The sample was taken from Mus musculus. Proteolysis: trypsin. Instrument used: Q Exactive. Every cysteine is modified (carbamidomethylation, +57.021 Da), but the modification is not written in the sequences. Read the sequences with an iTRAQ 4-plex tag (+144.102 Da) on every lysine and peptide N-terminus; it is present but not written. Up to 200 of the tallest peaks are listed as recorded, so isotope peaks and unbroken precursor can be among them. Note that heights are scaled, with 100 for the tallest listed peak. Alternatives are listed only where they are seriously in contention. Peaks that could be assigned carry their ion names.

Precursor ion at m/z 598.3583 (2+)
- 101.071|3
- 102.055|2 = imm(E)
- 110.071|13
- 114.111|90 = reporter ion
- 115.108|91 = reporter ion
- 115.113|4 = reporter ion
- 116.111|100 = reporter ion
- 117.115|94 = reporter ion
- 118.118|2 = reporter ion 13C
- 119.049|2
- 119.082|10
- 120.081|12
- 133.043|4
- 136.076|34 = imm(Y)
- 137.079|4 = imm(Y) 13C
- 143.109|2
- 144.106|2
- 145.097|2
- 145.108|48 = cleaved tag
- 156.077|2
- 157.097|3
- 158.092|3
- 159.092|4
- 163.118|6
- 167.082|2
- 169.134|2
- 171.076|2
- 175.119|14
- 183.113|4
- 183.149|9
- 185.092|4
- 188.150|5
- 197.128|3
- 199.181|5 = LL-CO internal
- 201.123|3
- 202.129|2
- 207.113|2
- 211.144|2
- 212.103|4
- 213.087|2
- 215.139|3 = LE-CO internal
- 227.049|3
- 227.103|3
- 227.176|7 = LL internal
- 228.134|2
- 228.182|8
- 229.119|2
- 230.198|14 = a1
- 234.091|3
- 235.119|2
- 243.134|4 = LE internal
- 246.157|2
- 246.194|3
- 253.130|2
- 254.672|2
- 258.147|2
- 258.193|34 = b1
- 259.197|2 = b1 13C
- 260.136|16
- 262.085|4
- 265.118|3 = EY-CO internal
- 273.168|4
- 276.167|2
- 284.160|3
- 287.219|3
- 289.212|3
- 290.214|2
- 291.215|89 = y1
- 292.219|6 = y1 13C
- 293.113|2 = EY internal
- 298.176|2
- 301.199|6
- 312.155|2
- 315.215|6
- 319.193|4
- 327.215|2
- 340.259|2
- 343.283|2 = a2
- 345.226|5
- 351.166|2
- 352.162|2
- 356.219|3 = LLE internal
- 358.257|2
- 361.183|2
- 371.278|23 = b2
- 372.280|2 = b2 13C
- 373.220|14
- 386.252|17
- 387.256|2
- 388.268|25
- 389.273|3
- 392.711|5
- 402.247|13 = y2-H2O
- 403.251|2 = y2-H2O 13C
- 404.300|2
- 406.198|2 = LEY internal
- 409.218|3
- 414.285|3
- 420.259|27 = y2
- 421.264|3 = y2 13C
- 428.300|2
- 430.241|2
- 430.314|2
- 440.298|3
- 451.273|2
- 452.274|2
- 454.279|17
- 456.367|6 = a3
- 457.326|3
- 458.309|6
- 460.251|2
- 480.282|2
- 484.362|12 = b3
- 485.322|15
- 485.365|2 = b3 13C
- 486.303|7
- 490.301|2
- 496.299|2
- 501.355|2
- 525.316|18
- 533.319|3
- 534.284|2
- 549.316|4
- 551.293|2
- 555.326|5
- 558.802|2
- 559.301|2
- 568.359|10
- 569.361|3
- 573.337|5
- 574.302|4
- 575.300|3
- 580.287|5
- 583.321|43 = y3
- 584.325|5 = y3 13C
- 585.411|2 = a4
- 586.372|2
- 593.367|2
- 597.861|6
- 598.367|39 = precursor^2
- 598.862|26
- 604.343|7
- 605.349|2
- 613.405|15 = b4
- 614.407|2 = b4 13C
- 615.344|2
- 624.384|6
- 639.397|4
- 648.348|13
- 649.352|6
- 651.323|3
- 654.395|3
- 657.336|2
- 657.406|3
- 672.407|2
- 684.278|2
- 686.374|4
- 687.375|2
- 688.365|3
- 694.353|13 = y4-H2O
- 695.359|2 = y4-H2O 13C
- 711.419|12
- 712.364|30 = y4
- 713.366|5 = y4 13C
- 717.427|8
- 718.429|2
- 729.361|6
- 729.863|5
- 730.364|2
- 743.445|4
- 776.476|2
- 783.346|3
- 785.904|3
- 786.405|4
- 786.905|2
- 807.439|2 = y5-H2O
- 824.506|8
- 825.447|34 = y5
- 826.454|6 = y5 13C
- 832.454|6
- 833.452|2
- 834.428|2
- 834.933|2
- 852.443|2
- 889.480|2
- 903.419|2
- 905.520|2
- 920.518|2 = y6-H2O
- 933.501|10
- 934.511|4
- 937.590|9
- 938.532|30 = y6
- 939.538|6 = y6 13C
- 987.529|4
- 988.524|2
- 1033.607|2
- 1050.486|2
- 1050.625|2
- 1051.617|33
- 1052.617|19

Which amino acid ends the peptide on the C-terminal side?
Lysine (K)

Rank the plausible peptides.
{"LLLEYEK": 0.90}

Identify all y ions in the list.
y1, y2, y3, y4, y5 and y6.

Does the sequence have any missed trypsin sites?
None.

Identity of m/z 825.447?
That's y5 at m/z 825.447, in other words the last 5 residues (LEYEK), charge 1+.

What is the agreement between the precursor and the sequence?
Computed m/z 598.3625, giving -6.9 ppm error.